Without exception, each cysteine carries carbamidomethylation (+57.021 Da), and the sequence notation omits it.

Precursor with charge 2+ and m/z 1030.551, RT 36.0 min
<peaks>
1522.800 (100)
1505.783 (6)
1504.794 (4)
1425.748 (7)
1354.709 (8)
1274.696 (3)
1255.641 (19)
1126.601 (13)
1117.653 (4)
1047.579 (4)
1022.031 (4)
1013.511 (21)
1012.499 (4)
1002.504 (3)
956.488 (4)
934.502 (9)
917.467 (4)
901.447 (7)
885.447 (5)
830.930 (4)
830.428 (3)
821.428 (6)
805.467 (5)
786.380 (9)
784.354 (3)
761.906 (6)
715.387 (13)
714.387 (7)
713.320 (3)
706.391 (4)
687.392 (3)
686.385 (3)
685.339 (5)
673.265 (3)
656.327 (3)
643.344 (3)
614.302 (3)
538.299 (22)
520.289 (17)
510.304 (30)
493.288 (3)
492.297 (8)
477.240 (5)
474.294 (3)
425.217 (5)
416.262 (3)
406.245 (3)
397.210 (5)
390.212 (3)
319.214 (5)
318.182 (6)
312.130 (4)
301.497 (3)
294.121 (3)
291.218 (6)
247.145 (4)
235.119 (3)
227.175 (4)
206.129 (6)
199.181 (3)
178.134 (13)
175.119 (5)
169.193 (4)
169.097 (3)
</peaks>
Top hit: LLSSHPAVEIGAVTAHSSAGR
Posterior probability: 99%
Close rivals: -
Molecular formula: C88H146N28O29 | Measured neutral mass: 2059.087 Da | Residues the ladder does not order: S18-G20
Labelled peaks: [(169.097, "internal PA"), (175.119, "y1"), (199.181, "a2"), (227.175, "b2"), (235.119, "internal HP"), (294.121, "internal SSH-H2O"), (312.130, "internal SSH"), (390.212, "y4"), (397.210, "internal PAVE"), (425.217, "internal LSSH"), (477.240, "y5"), (510.304, "a5"), (520.289, "b5-H2O"), (538.299, "b5"), (614.302, "y6"), (685.339, "y7"), (706.391, "b7"), (761.906, "y16++"), (786.380, "y8"), (805.467, "b8"), (821.428, "y17-H2O++"), (830.428, "y17++"), (830.930, "y17++ isotope"), (885.447, "y9"), (917.467, "y19++"), (934.502, "b9"), (956.488, "y10"), (1013.511, "y11"), (1022.031, "prec-NH3++"), (1047.579, "b10"), (1126.601, "y12"), (1255.641, "y13"), (1274.696, "b13"), (1354.709, "y14"), (1425.748, "y15"), (1504.794, "y16-H2O"), (1505.783, "y16-NH3"), (1522.800, "y16")]

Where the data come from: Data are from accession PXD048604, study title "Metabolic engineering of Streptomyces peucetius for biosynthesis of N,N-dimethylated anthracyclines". Sample from Streptomyces peucetius subsp. caesius. Cleaved with trypsin. The instrument was Q Exactive HF, and the fragmentation method was HCD.